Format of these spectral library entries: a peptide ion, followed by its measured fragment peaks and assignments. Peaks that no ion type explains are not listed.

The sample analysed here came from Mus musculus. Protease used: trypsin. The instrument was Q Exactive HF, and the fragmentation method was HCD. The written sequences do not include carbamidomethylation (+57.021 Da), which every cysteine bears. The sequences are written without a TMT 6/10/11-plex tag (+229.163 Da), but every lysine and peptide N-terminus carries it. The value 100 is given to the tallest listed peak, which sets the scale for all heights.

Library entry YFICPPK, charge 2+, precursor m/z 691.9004
• 120.081 (9) "F immonium"
• 133.043 (9) "C(cam) immonium"
• 136.076 (5) "Y immonium"
• 230.096 (3) "internal CP-CO"
• 230.170 (100) "intact tag"
• 258.090 (3) "internal CP"
• 365.238 (22) "a_1"
• 376.275 (38) "y_1"
• 393.233 (45) "b_1"
• 473.328 (30) "y_2"
• 512.307 (13) "a_2"
• 540.302 (32) "b_2"
• 570.381 (35) "y_3"
• 625.393 (3) "a_3"
• 653.386 (21) "b_3"
• 730.413 (16) "y_4"
• 785.422 (3) "a_4"
• 813.418 (10) "b_4"
Conf.: very high

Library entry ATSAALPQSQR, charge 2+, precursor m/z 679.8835
• 158.093 (13) "y_1-NH3"
• 175.119 (45) "y_1"
• 198.124 (8) "internal PQ-CO"
• 216.098 (11) "internal QS"
• 226.119 (43) "internal PQ"
• 230.170 (93) "intact tag"
• 260.124 (4) "internal TSA"
• 273.212 (26) "a_1"
• 286.151 (6) "y_2-NH3"
• 295.140 (7) "internal PQS-H2O"
• 301.207 (29) "b_1"
• 303.177 (9) "y_2"
• 313.150 (18) "internal PQS"
• 331.161 (5) "internal TSAA"
• 373.183 (14) "y_3-NH3"
• 374.260 (4) "a_2"
• 390.209 (6) "y_3"
• 402.255 (10) "b_2"
• 441.209 (11) "internal PQSQ"
• 489.287 (21) "b_3"
• 501.242 (4) "y_4-NH3"
• 532.330 (13) "a_4"
• 542.314 (6) "b_4-H2O"
• 560.324 (51) "b_4"
• 598.294 (33) "y_5-NH3"
• 603.367 (11) "a_5"
• 615.321 (27) "y_5"
• 631.362 (100) "b_5"
• 711.377 (4) "y_6-NH3"
• 716.449 (6) "a_6"
• 728.405 (6) "y_6"
• 744.446 (48) "b_6"
• 799.441 (9) "y_7"
• 870.479 (8) "y_8"
• 957.513 (14) "y_9"
• 1058.558 (18) "y_10"
Conf.: very high

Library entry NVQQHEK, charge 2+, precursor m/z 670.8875
• 230.170 (100) "intact tag"
• 316.218 (18) "a_1"
• 344.213 (52) "b_1"
• 376.276 (35) "y_1"
• 415.287 (20) "a_2"
• 443.281 (31) "b_2"
• 487.308 (5) "y_2-H2O"
• 505.319 (29) "y_2"
• 543.344 (5) "a_3"
• 571.340 (32) "b_3"
• 642.377 (25) "y_3"
• 699.399 (25) "b_4"
• 808.462 (4) "a_5"
• 836.459 (5) "b_5"
• 898.494 (6) "y_5"
• 965.497 (3) "b_6"
Conf.: very high

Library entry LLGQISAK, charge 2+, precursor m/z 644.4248
• 186.088 (4) "internal GQ"
• 230.171 (100) "intact tag"
• 299.172 (5) "internal LGQ"
• 315.259 (25) "a_1"
• 343.254 (38) "b_1"
• 376.276 (19) "y_1"
• 428.344 (6) "a_2"
• 447.313 (9) "y_2"
• 456.339 (12) "b_2"
• 513.360 (12) "b_3"
• 534.345 (25) "y_3"
• 613.425 (10) "a_4"
• 641.419 (22) "b_4"
• 647.430 (9) "y_4"
• 726.506 (6) "a_5"
• 754.503 (8) "b_5"
• 775.486 (1) "y_5"
• 832.510 (12) "y_6"
• 841.536 (5) "b_6"
• 912.573 (2) "b_7"
• 945.594 (9) "y_7"
Conf.: very high

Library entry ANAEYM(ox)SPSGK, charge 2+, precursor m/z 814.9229
• 136.076 (5) "Y immonium"
• 186.088 (5) "internal NA"
• 230.171 (100) "intact tag"
• 273.212 (23) "a_1"
• 301.207 (29) "b_1"
• 315.130 (3) "internal NAE"
• 376.275 (12) "y_1"
• 387.255 (12) "a_2"
• 415.250 (38) "b_2"
• 433.297 (20) "y_2"
• 458.292 (19) "a_3"
• 486.288 (25) "b_3"
• 520.330 (8) "y_3"
• 587.336 (23) "a_4"
• 598.304 (2) "b_4-NH3"
• 599.372 (4) "y_4-H2O"
• 615.331 (67) "b_4"
• 617.383 (78) "y_4"
• 704.415 (30) "y_5"
• 750.399 (48) "a_5"
• 778.395 (31) "b_5"
• 782.923 (28) "precursor-CH4SO++"
• 787.453 (26) "y_6-CH4SO"
• 833.438 (3) "y_6-H2O"
• 861.432 (18) "b_6-CH4SO"
• 948.464 (16) "b_7-CH4SO"
• 950.517 (11) "y_7-CH4SO"
• 1079.556 (5) "y_8-CH4SO"
• 1150.594 (4) "y_9-CH4SO"
• 1264.635 (5) "y_10-CH4SO"
Conf.: very high

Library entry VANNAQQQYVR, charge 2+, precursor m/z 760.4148
• 136.076 (19) "Y immonium"
• 158.092 (10) "y_1-NH3"
• 175.119 (40) "y_1"
• 230.170 (100) "intact tag"
• 257.161 (4) "y_2-NH3"
• 274.188 (2) "y_2"
• 300.130 (2) "internal ANN"
• 301.243 (20) "a_1"
• 329.238 (22) "b_1"
• 371.167 (4) "internal ANNA"
• 400.275 (5) "b_2"
• 514.319 (10) "b_3"
• 548.283 (3) "y_4-NH3"
• 628.362 (21) "b_4"
• 693.367 (4) "y_5"
• 699.400 (18) "b_5"
• 827.457 (12) "b_6"
• 892.461 (3) "y_7"
• 955.520 (3) "b_7"
• 1083.574 (3) "b_8"
• 1103.524 (2) "y_9-NH3"
• 1191.585 (14) "y_10"
Conf.: very high